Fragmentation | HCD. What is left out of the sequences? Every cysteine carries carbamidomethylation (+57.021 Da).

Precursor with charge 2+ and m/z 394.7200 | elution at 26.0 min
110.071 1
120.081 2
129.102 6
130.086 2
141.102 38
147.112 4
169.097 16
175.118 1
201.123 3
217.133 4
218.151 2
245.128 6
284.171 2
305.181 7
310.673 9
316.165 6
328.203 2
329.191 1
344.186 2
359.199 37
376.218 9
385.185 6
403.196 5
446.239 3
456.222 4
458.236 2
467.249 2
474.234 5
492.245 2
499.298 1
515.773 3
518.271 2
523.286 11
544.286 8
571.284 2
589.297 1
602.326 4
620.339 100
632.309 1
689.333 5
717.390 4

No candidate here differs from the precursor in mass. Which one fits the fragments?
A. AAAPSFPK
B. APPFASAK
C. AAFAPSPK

Option B, APPFASAK. Matching b and y ions: 3 for A, 11 for B and 4 for C.

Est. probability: 99%
Fragment matches: 620.339 [y6]; 141.102 [a2]; 359.199 [y7++]; 169.097 [b2]; 523.286 [y5]; 376.218 [y4]; 310.673 [y6++]; 305.181 [y3]; 316.165 [internal PFA]; 129.102 [y1-H2O]; 245.128 [internal PF]; 403.196 [internal PFAS]; 474.234 [internal PFASA]; 602.326 [y6-H2O]; 217.133 [internal PF-CO]; 147.112 [y1]; 717.390 [y7]; 201.123 [y2-NH3]; 130.086 [y1-NH3]; 120.081 [immonium F]; 218.151 [y2]; 571.284 [b6]